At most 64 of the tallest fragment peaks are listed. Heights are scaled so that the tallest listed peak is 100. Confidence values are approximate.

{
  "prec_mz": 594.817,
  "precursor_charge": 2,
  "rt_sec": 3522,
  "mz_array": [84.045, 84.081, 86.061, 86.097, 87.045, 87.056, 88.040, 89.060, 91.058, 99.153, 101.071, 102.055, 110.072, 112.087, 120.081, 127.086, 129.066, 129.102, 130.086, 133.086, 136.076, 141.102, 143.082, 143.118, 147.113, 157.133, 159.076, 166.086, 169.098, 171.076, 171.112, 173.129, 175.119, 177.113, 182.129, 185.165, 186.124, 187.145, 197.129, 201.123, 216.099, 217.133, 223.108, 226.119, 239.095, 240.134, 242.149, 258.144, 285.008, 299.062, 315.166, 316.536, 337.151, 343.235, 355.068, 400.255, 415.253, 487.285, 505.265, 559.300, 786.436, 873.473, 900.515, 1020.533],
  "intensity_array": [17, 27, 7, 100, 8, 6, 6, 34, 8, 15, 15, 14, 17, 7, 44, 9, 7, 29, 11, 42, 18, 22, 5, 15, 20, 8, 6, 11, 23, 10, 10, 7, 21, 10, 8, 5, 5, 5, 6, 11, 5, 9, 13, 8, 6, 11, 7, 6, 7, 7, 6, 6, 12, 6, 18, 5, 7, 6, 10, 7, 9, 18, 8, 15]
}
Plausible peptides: {"APFSGELSGPVK": "almost certain, 99%"}
Elemental formula: C54H85N13O17 | Monoisotopic mass: 1187.6186 Da | Bond coverage: 8 of 11 | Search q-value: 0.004 | Residues the ladder does not order: G5-L7, P10-V11
Assignments:
- 147.113: y(1)
- 343.235: y(3)
- 400.255: y(4)
- 487.285: y(5)
- 786.436: y(8)
- 873.473: y(9)
- 1020.533: y(10)
- 559.300: y(11)^2
- 169.098: b(2)
- 129.102: y(1)-18
- 130.086: y(1)-17
- 141.102: a(2)
- 240.134: LSG-18 internal
- 258.144: LSG internal
- 84.045: imm. E-18
- 84.081: imm. K-17
- 86.097: imm. L/I
- 102.055: imm. E
- 120.081: imm. F

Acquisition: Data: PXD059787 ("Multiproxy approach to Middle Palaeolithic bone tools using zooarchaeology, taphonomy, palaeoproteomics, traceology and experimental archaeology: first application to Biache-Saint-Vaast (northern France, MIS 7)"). Proteins were proteolysed with trypsin. Fragmentation was carried out by HCD.